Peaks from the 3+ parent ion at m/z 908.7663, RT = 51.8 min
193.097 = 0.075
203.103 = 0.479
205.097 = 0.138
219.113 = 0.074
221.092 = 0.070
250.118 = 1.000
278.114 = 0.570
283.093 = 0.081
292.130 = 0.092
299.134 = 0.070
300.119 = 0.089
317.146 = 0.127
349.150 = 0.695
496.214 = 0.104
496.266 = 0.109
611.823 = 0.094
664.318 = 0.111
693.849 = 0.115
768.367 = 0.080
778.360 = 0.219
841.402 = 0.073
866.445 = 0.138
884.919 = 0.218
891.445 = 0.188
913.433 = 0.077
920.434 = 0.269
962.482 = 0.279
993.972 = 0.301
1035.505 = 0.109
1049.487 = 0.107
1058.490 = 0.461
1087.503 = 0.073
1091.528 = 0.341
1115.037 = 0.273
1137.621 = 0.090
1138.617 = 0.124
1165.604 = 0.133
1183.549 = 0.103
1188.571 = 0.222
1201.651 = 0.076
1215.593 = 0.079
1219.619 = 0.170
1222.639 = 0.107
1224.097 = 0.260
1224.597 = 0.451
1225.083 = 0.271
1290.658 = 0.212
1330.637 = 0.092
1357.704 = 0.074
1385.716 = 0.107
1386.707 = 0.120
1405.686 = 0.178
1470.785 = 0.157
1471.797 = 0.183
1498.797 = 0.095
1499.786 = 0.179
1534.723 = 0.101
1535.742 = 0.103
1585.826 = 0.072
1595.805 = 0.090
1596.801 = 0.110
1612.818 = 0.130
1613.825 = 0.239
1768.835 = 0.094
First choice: (+57.02)-GYAFIEFASFEDAKEALNSC(+57.02)NKR
How sure: fair
Observed mass: 2723.277 Da
Annotated peaks:
219.113: AF internal
250.118: a2
278.114: b2
349.150: b3
496.214: b4
664.318: y5
778.360: y6
841.402: y14(2+)
884.919: y15(2+)
891.445: y7
920.434: y16(2+)
962.482: y8
993.972: y17(2+)
1049.487: y18-H2O(2+)
1058.490: y18(2+)
1091.528: y9
1115.037: y19(2+)
1188.571: y20(2+)
1219.619: y10
1224.097: y21(2+)
1224.597: y21(2+) isotope
1290.658: y11
1405.686: y12
1534.723: y13
1768.835: y15

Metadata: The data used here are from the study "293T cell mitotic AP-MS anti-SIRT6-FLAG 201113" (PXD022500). The sample was taken from Homo sapiens. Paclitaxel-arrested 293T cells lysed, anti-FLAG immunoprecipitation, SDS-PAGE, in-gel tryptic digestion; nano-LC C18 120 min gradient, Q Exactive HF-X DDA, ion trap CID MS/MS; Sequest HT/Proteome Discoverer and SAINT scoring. The sample: strain: HEK293T; material: cells; treatment: paclitaxel (mitotic arrest); time: mitosis; medium: DMEM with 10% fetal bovine serum; extract: anti-FLAG immunoprecipitation, in-gel digest. Protease for the digest: trypsin. Fragmentation was done with HCD.